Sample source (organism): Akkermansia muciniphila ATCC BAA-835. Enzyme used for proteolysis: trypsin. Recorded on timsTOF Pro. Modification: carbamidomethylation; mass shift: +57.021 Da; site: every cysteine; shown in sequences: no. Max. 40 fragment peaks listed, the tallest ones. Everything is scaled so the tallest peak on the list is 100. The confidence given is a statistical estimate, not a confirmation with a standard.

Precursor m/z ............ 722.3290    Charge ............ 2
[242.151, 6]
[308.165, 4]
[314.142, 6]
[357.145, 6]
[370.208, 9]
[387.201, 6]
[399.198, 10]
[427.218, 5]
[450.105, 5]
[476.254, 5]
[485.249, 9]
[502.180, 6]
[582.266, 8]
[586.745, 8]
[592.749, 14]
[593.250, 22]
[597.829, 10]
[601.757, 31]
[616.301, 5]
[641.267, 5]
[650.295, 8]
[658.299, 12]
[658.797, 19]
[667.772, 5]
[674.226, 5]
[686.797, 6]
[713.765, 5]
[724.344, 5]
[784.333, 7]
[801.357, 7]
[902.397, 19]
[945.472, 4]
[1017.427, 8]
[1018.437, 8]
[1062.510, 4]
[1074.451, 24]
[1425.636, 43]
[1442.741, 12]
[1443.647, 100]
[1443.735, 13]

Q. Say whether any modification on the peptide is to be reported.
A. No.

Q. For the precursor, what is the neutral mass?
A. (m/z − 1.00728) × 2 = 1442.643 Da.

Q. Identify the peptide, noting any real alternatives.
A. GALQGDTSNDYFR, very strong

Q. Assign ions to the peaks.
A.
  242.151 b(3)
  370.208 b(4)
  485.249 y(3)
  582.266 y(4)-H2O
  592.749 y(10)-H2O++
  593.250 y(10)-NH3++
  601.757 y(10)++
  658.299 y(11)++
  784.333 y(6)-NH3
  801.357 y(6)
  902.397 y(7)
  1017.427 y(8)
  1018.437 y(8) isotope
  1074.451 y(9)
  1443.647 precursor

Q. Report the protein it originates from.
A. Prepilin-type N-terminal cleavage/methylation domain-containing protein (Amuc_0394, B2UNC1), residues 92 to 104.

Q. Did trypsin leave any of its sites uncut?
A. None present.